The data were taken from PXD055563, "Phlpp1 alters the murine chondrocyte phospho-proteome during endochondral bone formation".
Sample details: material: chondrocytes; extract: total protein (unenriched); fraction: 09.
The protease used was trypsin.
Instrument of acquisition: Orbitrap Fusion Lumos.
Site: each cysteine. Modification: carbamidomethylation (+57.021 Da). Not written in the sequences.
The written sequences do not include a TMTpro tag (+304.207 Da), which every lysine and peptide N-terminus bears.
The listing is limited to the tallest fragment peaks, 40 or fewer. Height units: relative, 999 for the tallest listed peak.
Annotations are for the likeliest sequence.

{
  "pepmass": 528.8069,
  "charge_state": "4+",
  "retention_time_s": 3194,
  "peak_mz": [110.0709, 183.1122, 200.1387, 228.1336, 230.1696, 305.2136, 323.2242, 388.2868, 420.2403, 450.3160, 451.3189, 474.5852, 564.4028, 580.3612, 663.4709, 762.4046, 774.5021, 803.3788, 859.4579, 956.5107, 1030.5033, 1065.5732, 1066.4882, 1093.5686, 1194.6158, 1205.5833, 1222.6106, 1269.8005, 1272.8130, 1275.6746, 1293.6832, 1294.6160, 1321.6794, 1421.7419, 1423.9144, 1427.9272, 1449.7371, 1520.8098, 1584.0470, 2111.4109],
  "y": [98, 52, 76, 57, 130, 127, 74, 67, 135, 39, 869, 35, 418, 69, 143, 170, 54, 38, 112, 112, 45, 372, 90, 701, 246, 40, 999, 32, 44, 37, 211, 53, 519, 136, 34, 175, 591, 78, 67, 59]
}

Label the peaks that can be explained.
451.32 is y1, 564.40 is y2, 663.47 is y3, 420.24 is b1, 762.40 is b4, 859.46 is b5, 956.51 is b6, 1093.57 is b7, 1222.61 is b8, 1321.68 is b9, 1449.74 is b10, 774.50 is y4-NH3, 1205.58 is b8-NH3, 1065.57 is a7, 1194.62 is a8, 1293.68 is a9, 1421.74 is a10, 200.14 is VQ-CO internal, 228.13 is VQ internal, 110.07 is imm(H), 305.21 is intact tag

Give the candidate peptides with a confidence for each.
N(deam)GERPPHEVQVIK (secure, 99%)

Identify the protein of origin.
RNA helicase aquarius (Aqr, Q8CFQ3), residues 1348 to 1360.

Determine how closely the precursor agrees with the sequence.
Referenced to the computed m/z of 528.8069, the error is 0.0 ppm.